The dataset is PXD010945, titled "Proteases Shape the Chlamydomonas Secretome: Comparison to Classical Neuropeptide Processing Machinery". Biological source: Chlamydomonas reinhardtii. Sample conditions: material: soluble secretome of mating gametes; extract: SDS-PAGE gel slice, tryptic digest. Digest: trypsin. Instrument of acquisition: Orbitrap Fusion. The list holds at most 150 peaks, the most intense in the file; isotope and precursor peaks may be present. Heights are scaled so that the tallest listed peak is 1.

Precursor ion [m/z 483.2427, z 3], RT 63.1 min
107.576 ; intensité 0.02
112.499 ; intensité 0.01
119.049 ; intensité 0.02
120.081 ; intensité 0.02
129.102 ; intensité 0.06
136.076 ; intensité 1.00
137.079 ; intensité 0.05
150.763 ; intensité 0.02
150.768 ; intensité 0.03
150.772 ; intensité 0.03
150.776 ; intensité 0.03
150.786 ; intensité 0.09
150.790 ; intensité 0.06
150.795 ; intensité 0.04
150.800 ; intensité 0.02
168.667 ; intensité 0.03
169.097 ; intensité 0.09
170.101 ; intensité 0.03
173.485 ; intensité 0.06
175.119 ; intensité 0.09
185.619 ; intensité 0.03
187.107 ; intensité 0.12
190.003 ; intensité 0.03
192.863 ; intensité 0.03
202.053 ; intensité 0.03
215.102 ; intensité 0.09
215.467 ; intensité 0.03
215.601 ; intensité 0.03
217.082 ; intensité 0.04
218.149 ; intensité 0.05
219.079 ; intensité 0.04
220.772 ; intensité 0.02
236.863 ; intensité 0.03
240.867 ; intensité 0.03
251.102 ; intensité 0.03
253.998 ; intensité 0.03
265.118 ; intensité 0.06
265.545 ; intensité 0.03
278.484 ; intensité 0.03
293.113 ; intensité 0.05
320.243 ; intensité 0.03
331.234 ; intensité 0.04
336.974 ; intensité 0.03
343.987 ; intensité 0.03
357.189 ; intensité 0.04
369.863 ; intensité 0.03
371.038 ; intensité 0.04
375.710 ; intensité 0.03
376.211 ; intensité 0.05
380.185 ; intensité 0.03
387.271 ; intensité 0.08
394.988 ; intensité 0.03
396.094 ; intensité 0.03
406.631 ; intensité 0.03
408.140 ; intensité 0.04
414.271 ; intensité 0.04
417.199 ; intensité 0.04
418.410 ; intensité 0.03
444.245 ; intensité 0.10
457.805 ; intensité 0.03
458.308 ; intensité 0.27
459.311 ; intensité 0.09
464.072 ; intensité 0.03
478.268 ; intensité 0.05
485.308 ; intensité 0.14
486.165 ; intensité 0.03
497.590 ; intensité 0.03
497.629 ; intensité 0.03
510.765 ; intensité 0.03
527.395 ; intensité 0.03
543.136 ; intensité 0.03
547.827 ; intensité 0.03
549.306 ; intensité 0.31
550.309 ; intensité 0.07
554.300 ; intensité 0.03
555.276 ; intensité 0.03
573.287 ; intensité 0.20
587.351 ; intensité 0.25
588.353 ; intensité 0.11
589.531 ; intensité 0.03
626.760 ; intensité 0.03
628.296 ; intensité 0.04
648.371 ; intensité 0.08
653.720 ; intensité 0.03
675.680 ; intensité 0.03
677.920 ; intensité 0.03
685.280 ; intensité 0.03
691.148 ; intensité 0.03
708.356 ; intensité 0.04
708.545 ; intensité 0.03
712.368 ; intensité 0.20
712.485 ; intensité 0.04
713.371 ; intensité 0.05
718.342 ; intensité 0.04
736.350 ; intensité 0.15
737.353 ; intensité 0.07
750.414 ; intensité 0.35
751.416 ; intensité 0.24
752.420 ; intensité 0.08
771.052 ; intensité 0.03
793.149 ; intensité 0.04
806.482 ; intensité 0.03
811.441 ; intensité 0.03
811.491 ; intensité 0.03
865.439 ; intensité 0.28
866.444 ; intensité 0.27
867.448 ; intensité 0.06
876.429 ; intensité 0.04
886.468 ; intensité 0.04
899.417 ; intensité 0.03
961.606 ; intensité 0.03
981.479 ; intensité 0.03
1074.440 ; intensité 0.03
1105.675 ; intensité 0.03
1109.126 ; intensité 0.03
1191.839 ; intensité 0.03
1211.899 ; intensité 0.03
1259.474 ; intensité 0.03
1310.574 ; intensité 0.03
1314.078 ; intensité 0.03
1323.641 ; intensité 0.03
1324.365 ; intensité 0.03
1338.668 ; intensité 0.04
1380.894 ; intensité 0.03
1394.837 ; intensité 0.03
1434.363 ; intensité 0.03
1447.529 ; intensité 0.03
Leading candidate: KSEVEYYAM[Oxidation]LAK
Confidence: 99%
Modifications: oxidation on M9; Formula: C65H102N14O21S; Mass error: -0.1 ppm; Share of listed intensity explained: 34%; Bonds covered: 7 of 11; Protein match: Ribosomal protein eL8/eL30/eS12/Gadd45 domain-containing protein (CHLRE_10g420750v5, A8ICT1); Protein positions: 58-69; Observed mass: 1446.706 Da
Fragment assignments: y2 218.149, y3 331.234, y4 478.268, y5 549.306, y6 712.368, b4 444.245, b5 573.287, b6 736.350, b7 899.417, y1-H2O 129.102, y4-CH4SO 414.271, y5-CH4SO 485.308, y6-CH4SO 648.371, b5-H2O 555.276, b6-H2O 718.342, a6 708.356, immonium Y 136.076, immonium Y 13C 137.079, y5 13C 550.309, y6 13C 713.371, b6 13C 737.353